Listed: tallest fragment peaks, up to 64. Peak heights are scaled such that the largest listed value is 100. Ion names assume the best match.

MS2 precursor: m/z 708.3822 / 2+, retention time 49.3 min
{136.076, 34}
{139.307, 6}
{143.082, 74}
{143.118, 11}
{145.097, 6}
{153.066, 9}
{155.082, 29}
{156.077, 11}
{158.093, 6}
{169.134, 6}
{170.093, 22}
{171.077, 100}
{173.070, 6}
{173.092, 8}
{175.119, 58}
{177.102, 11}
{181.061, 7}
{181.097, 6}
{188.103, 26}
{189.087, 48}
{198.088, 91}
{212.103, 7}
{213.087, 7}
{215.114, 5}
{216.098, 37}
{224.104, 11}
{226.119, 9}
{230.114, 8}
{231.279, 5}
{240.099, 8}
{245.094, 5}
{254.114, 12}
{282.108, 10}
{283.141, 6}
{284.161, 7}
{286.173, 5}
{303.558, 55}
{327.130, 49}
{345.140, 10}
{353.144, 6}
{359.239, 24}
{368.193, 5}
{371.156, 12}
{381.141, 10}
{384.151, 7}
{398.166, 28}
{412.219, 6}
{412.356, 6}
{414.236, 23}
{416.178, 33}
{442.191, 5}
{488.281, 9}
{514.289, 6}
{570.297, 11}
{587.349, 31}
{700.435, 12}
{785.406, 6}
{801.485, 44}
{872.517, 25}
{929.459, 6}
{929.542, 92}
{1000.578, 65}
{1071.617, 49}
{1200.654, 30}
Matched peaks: int(AA) (143.08) | int(AT-CO) (145.10) | int(AT-H2O) (155.08) | y1-NH3 (158.09) | int(AT) (173.09) | y1 (175.12) | a2 (188.10) | b2-H2O (198.09) | int(GAT-H2O) (212.10) | b2 (216.10) | int(GAT) (230.11) | b3-H2O (327.13) | b3 (345.14) | y3 (359.24) | b4-H2O (398.17) | b4 (416.18) | y4 (488.28) | y5 (587.35) | y6 (700.44) | y7 (801.49) | y8 (872.52) | y9 (929.54) | y10 (1000.58) | y11 (1071.62) | y12 (1200.65)
Putative IDs:
1. (+57.02)-GTEAAGATIVEAIR, 60%
Observed mass: 1414.750 Da

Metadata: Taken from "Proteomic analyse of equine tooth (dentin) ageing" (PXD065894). Material from Equus caballus was analysed. Experimental condition: material: dentin. The proteins underwent trypsin digestion. MS instrument: Q Exactive HF.